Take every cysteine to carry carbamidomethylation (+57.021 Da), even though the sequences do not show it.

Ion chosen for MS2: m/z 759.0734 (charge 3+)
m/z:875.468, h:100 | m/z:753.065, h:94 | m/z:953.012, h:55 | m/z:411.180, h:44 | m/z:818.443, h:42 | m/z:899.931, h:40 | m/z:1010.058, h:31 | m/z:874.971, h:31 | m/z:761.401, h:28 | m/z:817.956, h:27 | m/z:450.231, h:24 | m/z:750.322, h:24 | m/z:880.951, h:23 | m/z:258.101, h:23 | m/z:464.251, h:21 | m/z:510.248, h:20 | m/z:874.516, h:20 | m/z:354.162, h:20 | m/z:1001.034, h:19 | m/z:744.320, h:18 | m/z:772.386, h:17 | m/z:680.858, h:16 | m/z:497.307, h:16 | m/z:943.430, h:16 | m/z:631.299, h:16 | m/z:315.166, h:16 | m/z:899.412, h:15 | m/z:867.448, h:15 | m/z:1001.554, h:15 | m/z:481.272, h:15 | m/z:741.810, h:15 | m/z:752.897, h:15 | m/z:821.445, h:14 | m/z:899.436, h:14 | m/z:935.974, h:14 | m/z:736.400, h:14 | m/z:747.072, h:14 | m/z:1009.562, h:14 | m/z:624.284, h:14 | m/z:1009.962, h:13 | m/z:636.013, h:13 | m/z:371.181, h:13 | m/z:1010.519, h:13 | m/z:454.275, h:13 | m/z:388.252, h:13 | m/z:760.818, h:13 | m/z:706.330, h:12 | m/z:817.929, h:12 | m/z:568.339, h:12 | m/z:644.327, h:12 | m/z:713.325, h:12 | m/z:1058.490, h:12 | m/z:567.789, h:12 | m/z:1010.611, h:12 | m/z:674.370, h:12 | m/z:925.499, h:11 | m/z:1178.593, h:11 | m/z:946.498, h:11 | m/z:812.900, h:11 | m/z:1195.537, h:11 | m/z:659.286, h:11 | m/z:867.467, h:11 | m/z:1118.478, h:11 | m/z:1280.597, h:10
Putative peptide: QELGVNLYEVQQHLVHLQK, probability 0.90
Theoretical neutral mass: 2274.2121 Da | Explained intensity: 38% | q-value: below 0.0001
Ions assigned: 354.162 b_3-NH3; 388.252 y_3; 411.180 b_4-NH3; 510.248 b_5-NH3; 624.284 b_6-NH3; 736.400 b_7-H2O; 752.897 y_12-NH3²⁺; 753.065 precursor-H2O³⁺; 761.401 y_12²⁺; 817.956 y_13²⁺; 867.448 b_15-NH3²⁺; 874.516 y_7; 874.971 y_14²⁺; 935.974 b_16-NH3²⁺; 953.012 y_16²⁺; 1001.034 b_17²⁺; 1009.562 y_17²⁺; 1010.058 y_17²⁺ isotope

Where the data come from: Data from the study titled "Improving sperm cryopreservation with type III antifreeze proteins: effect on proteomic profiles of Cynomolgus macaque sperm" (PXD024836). The sample: organism: Macaca fascicularis; material: sperm. Digest: trypsin. Instrument for these spectra: timsTOF Pro.